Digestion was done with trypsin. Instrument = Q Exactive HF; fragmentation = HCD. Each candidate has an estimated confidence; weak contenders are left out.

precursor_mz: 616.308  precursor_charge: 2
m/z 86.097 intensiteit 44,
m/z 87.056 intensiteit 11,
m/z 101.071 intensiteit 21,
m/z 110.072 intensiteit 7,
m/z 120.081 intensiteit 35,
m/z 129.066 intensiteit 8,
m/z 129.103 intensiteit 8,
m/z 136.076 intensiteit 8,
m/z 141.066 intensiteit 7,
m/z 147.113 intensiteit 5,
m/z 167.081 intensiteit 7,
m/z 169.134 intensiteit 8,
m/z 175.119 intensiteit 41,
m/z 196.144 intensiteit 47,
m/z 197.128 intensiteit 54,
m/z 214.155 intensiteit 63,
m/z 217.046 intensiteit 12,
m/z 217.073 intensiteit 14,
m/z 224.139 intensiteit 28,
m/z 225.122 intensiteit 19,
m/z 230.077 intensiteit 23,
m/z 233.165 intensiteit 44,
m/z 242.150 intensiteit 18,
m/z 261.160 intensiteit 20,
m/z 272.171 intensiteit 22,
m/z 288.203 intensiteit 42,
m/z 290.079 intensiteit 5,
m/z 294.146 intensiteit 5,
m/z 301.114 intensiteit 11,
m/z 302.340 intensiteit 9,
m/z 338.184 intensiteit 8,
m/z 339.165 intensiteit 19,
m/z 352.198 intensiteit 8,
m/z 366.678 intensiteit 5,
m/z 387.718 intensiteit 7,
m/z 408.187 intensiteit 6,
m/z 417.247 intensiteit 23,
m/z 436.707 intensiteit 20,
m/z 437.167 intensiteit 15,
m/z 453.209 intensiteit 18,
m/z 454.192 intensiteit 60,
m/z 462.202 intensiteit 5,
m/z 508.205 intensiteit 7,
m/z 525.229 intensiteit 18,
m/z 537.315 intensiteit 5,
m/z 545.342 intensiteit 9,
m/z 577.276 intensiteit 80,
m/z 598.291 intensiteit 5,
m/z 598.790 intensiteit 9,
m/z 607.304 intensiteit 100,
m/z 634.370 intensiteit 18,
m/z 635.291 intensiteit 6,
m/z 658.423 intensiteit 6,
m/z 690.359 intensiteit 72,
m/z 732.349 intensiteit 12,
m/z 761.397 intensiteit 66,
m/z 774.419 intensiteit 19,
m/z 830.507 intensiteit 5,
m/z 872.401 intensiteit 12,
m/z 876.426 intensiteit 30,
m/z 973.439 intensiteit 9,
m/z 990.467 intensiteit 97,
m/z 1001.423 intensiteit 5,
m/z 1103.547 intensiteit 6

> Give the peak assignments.
| m/z | ion |
|---|---|
| 175.12 | y1 +R |
| 288.20 | y2 +L |
| 417.25 | y3 +E |
| 577.28 | y4 +C(+57.02) |
| 690.36 | y5 +L |
| 761.40 | y6 +A |
| 876.43 | y7 +D |
| 990.47 | y8 +N |
| 1103.55 | y9 +L |
| 242.15 | b2 +QL |
| 973.44 | y8-NH3 |
| 224.14 | b2-H2O |
| 225.12 | b2-NH3 |
| 338.18 | b3-H2O |
| 339.17 | b3-NH3 |
| 453.21 | b4-H2O |
| 454.19 | b4-NH3 |
| 525.23 | b5-NH3 |
| 101.07 | a1 |
| 214.16 | a2 |
| 607.30 | precursor-H2O^2 |
| 230.08 | ND internal |
| 290.08 | C(+57.02)E internal |
| 301.11 | NDA internal |
| 86.10 | Imm-L/I |
| 87.06 | Imm-N |

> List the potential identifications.
QLNDALC(+57.02)ELR (prob. 0.99)

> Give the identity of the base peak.
Ion precursor-H2O^2 is the peak at m/z 607.304: the whole peptide after loss of water.

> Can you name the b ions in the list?
b2.

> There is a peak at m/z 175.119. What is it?
Ion y1 is the peak at m/z 175.119: the last residue (R), charge 1+.

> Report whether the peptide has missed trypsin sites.
No site was missed.